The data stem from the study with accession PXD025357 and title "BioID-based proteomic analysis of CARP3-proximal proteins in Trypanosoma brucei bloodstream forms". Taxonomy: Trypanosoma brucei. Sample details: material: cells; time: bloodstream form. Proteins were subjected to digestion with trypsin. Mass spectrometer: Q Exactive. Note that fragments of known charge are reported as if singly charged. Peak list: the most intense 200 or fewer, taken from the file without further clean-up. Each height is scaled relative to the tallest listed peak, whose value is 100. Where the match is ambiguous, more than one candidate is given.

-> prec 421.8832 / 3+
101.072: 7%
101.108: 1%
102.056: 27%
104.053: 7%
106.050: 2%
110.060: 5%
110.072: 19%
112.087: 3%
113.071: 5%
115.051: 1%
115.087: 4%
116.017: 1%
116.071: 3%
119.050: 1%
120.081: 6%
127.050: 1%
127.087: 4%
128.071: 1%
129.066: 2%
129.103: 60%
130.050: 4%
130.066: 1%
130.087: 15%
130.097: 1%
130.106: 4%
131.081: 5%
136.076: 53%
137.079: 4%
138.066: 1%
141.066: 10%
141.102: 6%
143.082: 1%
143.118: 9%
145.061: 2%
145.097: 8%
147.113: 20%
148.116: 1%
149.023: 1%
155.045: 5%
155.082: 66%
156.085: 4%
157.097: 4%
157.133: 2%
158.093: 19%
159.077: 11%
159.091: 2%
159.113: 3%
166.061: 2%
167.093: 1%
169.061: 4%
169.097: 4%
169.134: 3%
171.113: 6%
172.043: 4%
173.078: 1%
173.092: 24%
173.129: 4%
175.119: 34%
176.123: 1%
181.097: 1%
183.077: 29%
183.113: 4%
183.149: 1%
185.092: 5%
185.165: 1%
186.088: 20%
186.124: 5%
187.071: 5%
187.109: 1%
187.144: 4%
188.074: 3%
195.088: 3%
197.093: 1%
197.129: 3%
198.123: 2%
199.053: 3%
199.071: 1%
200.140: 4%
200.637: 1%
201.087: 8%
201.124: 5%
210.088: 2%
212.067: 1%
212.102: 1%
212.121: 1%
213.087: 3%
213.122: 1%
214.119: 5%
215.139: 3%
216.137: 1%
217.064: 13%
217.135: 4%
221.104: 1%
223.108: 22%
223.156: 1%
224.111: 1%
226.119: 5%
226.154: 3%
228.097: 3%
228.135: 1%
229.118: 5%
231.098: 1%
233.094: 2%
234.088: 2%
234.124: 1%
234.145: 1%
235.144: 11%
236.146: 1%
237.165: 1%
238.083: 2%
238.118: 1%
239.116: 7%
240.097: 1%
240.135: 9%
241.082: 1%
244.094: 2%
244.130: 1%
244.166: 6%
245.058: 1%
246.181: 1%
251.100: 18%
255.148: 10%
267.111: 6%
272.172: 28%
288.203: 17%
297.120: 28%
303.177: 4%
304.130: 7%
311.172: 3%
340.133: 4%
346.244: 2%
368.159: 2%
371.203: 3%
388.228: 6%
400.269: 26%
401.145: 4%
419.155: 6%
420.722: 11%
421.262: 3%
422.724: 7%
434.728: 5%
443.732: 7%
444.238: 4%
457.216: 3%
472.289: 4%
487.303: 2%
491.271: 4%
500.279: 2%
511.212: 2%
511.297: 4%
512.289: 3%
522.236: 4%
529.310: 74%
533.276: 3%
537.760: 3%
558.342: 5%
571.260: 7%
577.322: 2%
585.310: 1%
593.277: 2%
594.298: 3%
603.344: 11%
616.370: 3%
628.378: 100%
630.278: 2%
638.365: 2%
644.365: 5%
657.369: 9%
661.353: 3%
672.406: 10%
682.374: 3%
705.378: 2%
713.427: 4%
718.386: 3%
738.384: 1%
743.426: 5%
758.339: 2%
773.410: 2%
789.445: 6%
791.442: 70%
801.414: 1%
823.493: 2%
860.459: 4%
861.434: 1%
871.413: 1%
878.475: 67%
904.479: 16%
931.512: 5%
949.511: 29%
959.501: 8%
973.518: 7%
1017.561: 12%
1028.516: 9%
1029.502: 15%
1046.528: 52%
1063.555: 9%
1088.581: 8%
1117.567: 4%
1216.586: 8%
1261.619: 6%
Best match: EANASYVEKPR 99%
Modifications: none; Elemental formula: C54H86N16O19; Bond coverage: 9 of 10; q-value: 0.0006; From protein: Dynein heavy chain, putative (Tb11.02.0760, Q386I6); Location: 1747-1757; Taxon: Trypanosoma brucei; Precursor neutral mass: 1262.628 Da; Stretches of unproven order: E1-A2
Annotated peaks: 101.108 immonium K | 102.056 a1 | 112.087 immonium R-NH3 | 131.081 internal-AS-CO | 136.076 immonium Y | 137.079 immonium Y isotope | 141.066 internal-AS-H2O | 158.093 y1-NH3 | 159.077 internal-AS | 173.092 a2 | 175.119 y1 | 176.123 y1 isotope | 183.077 b2-H2O | 186.088 internal-AN | 200.637 y3²⁺ | 201.087 b2 | 201.124 internal-VE-CO | 226.154 internal-KP | 229.118 internal-VE | 255.148 y2-NH3 | 272.172 y2 | 297.120 b3-H2O | 368.159 b4-H2O | 400.269 y3 | 511.297 y4-H2O | 512.289 y4-NH3 | 529.310 y4 | 628.378 y5 | 791.442 y6 | 860.459 y7-H2O | 878.475 y7 | 949.511 y8 | 1046.528 y9-NH3 | 1063.555 y9 | 1117.567 y10-NH3